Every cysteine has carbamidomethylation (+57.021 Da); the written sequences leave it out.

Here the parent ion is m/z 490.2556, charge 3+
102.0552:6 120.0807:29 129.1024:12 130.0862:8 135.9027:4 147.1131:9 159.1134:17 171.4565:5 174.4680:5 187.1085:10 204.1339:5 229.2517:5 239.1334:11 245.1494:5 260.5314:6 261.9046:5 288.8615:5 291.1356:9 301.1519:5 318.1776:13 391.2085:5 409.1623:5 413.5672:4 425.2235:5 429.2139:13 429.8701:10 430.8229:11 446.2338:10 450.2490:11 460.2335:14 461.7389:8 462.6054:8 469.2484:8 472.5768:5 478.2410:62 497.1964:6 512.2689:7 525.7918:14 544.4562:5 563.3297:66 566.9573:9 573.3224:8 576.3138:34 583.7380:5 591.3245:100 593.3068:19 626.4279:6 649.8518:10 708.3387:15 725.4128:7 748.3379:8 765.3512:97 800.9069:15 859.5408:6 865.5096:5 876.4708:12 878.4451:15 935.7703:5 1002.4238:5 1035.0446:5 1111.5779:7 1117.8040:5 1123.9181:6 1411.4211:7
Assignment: RSFSIIGDFQNGK
Certainty: 99%
PTMs: none
Precursor mass error: -1.4 ppm
Share of listed intensity explained: 64%
Cleavages seen: 10 of 12
Protein: von Willebrand factor (VWF, P04275)
Organism: Homo sapiens
Precursor neutral mass: 1467.745 Da
Residues whose order the peaks leave open: R1-F3
Interpreted peaks: immonium F 120.0807 | y1-H2O 129.1024 | y1-NH3 130.0862 | y1 147.1131 | y2-NH3 187.1085 | y2 204.1339 | y3-NH3 301.1519 | y3 318.1776 | b3 391.2085 | y4-NH3 429.2139 | y4 446.2338 | a4 450.2490 | b4-H2O 460.2335 | b4 478.2410 | b9^2+ 512.2689 | a5 563.3297 | b5-H2O 573.3224 | b5 591.3245 | y5 593.3068 | y6 708.3387 | y7-NH3 748.3379 | y7 765.3512 | b8 876.4708 | y8 878.4451

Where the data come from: The sample was taken from Homo sapiens. The digestion used trypsin. Tandem mass spectra were obtained by HCD.